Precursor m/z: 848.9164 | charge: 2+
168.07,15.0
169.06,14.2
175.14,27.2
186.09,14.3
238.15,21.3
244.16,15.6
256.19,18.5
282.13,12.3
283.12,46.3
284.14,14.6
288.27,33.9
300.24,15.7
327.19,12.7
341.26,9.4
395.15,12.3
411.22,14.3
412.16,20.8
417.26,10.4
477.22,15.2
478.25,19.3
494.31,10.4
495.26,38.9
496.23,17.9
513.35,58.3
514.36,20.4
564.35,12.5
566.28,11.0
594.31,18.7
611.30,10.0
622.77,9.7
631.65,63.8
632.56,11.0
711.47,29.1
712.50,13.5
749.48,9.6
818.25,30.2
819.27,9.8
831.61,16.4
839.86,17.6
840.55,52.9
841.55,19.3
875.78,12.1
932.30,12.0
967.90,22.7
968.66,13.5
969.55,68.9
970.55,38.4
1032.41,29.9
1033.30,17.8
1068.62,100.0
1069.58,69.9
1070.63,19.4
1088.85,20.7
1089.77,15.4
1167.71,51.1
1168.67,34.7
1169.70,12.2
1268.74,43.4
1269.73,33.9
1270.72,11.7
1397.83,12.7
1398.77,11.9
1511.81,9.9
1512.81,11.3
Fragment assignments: 175.14: y1 +R | 288.27: y2 +L | 417.26: y3 +E | 564.35: y4 +F | 711.47: y5 +F | 969.55: y7 +EE | 1068.62: y8 +V | 1167.71: y9 +V | 1268.74: y10 +T | 1397.83: y11 +E | 1511.81: y12 +N | 186.09: b2 +QG | 300.24: b3 +N | 168.07: b2-H2O | 282.13: b3-H2O | 283.12: b3-NH3 | 411.22: b4-H2O | 412.16: b4-NH3 | 513.35: b5-NH3 | 611.30: b6-H2O | 839.86: p-H2O^2 | 514.36: b5-NH3 13C | 712.50: y5 13C | 970.55: y7 13C | 1069.58: y8 13C | 1168.67: y9 13C | 1269.73: y10 13C | 1398.77: y11 13C | 1512.81: y12 13C
Peptide call: QGNETVVEEFFELR
ID confidence: 99%
Elemental formula: C75H113N19O26; Intensity explained: 57%; Source protein: Chaperone protein DNAJ, putative (Tb11.01.6780, Q381S2); Species: Trypanosoma brucei; Order taken from the database: Q1-G2

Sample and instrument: Sample origin: Trypanosoma brucei. The sample: strain: procyclic form 29-13; material: mitochondrial extract; extract: streptavidin pulldown of biotinylated proteins; genotype: RESC8-TurboID, RESC14 RNAi. Proteins were subjected to digestion with trypsin. Fragmentation by HCD; spectra measured on Orbitrap Fusion Lumos. Fragment tolerance: 0.5 m/z.